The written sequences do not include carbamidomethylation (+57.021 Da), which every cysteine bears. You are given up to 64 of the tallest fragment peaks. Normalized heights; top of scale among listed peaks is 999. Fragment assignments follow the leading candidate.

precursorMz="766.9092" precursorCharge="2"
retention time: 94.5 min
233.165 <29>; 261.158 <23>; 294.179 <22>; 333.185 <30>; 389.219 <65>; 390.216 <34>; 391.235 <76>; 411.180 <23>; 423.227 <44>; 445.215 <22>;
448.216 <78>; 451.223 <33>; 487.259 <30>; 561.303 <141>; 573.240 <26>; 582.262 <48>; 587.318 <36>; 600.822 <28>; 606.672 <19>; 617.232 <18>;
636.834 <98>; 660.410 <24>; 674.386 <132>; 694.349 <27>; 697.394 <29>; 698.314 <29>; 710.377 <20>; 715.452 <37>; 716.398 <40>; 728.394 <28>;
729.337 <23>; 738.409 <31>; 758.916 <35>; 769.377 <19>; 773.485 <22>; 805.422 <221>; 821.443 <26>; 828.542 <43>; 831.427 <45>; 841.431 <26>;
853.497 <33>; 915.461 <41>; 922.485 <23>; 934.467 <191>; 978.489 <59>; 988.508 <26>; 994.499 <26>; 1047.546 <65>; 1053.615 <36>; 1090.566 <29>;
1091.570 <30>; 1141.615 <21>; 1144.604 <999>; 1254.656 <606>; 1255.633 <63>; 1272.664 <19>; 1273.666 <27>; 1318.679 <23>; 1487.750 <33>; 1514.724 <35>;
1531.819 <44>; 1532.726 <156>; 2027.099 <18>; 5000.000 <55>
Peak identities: 233.165 a2, 261.158 b2, 333.185 y3, 389.219 b3, 448.216 y4, 487.259 internal LEML, 561.303 y5, 636.834 y11 2+, 674.386 y6, 697.394 internal PLEMLL, 710.377 b6-H2O, 728.394 b6, 805.422 y7, 841.431 b7-H2O, 934.467 y8, 1047.546 y9, 1144.604 y10, 1254.656 b11-NH3, 1255.633 y11-NH3, 1272.664 y11, 1273.666 y11 isotope
Peptide matches:
- FIQPLEMLLDASR (confidence 99%)
Modifications: none | Theoretical neutral mass: 1531.8069 Da | Matched intensity: 66% | Bonds covered: 9 of 12 | Order not fixed by the main ion series: F1-I2, A11-R13

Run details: Organism of origin: Adineta vaga. Experimental condition: material: whole animal soluble protein extract. Proteins were cut into peptides with trypsin. Instrument: timsTOF Pro.